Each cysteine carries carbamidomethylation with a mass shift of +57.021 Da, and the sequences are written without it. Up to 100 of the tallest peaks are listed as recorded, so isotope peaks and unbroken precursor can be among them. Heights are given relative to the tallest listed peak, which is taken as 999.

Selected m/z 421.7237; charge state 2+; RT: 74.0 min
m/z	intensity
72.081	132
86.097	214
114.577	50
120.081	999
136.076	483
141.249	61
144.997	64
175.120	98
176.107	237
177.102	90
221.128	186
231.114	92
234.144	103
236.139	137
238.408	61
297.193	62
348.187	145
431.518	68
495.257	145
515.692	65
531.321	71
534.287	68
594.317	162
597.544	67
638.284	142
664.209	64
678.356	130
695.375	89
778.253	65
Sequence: FTVFNSK
How sure: confident, 99%
Formula: C40H59N9O11; Error: -0.7 ppm; Intensity explained: 50%; Backbone bonds with an ion: 5 of 6; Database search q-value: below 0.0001; From protein: Embigin (Emb, O88775); Observed mass: 841.433 Da
Assigned peaks:
72.081,immonium V
120.081,immonium F
221.128,a2
231.114,b2-H2O
234.144,y2
348.187,b3
495.257,b4
594.317,y5
678.356,y6-NH3
695.375,y6

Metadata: Organism: Rattus norvegicus. The study tests whether the 2-phenyloxazole compound PHOX15, which inhibits tau aggregation and the tau kinases GSK3β and Cdk5, changes protein levels and phosphorylation in neuronal cells. Neuronally differentiated rat PC12 cells were treated with PHOX15 or DMSO carrier and analysed by label-free proteomics and TiO2-enriched phosphoproteomics. The peptides result from digestion with trypsin. The measurements were made on Q Exactive.